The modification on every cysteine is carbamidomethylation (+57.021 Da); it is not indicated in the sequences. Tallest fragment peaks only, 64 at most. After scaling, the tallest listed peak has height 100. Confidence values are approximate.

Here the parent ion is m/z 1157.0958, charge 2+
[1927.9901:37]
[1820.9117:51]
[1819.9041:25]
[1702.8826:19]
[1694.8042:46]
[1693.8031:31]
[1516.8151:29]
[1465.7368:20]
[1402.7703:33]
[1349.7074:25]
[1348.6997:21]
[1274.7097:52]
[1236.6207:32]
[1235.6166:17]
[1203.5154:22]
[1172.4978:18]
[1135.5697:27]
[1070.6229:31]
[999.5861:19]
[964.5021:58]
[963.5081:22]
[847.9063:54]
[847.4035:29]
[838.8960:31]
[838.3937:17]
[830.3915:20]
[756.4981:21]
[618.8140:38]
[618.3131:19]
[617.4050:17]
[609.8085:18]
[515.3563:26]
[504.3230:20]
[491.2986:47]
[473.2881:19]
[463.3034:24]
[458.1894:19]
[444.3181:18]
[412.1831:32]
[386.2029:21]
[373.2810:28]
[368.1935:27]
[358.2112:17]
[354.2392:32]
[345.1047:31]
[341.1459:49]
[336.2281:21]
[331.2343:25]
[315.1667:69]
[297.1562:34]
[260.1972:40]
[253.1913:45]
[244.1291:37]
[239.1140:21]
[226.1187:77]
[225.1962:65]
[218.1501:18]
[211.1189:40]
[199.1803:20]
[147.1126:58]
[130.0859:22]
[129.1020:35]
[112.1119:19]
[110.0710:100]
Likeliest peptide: ATAAAPQDANGAGFAQDLQALLAK
ID confidence: 99%
Mods: none
Molecular formula: C100H161N29O34
Mass error: +0.4 ppm
Cleavages seen: 15 of 23
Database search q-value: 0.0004
Measured neutral mass: 2312.177 Da
Order taken from the database: A1-A3, P6-Q7, D8-A9, G11-A12, G13-F14, Q16-D17, L18-Q19
Assigned peaks:
[1927.9901:37] "y19"
[1820.9117:51] "?"
[1819.9041:25] "?"
[1702.8826:19] "y17"
[1694.8042:46] "?"
[1693.8031:31] "?"
[1516.8151:29] "y15"
[1465.7368:20] "?"
[1402.7703:33] "y14"
[1349.7074:25] "?"
[1348.6997:21] "?"
[1274.7097:52] "y12"
[1236.6207:32] "?"
[1235.6166:17] "?"
[1203.5154:22] "?"
[1172.4978:18] "?"
[1135.5697:27] "?"
[1070.6229:31] "y10"
[999.5861:19] "y9"
[964.5021:58] "y19++"
[963.5081:22] "?"
[847.9063:54] "?"
[847.4035:29] "?"
[838.8960:31] "?"
[838.3937:17] "?"
[830.3915:20] "?"
[756.4981:21] "y7"
[618.8140:38] "?"
[618.3131:19] "?"
[617.4050:17] "?"
[609.8085:18] "?"
[515.3563:26] "y5"
[504.3230:20] "?"
[491.2986:47] "?"
[473.2881:19] "?"
[463.3034:24] "?"
[458.1894:19] "?"
[444.3181:18] "y4"
[412.1831:32] "APQD internal"
[386.2029:21] "b5"
[373.2810:28] "?"
[368.1935:27] "b5-H2O"
[358.2112:17] "a5"
[354.2392:32] "?"
[345.1047:31] "?"
[341.1459:49] "PQD internal"
[336.2281:21] "?"
[331.2343:25] "y3"
[315.1667:69] "b4"
[297.1562:34] "b4-H2O"
[260.1972:40] "?"
[253.1913:45] "?"
[244.1291:37] "b3"
[239.1140:21] "?"
[226.1187:77] "b3-H2O"
[225.1962:65] "?"
[218.1501:18] "y2"
[211.1189:40] "?"
[199.1803:20] "?"
[147.1126:58] "y1"
[130.0859:22] "y1-NH3"
[129.1020:35] "y1-H2O"
[112.1119:19] "?"
[110.0710:100] "?"

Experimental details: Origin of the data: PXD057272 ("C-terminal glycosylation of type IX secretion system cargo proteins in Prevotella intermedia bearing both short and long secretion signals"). Derived from Prevotella intermedia ATCC 25611 = DSM 20706. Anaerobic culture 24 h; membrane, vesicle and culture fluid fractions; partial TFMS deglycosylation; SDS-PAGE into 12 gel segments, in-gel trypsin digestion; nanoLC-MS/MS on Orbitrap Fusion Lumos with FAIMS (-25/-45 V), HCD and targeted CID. Sample conditions: strain: ATCC 25611; medium: brain-heart infusion and tryptic soy broth with hemin, vitamin K and cysteine; time: 24 h growth. Proteins were proteolysed with trypsin. Instrument used: Orbitrap Fusion Lumos.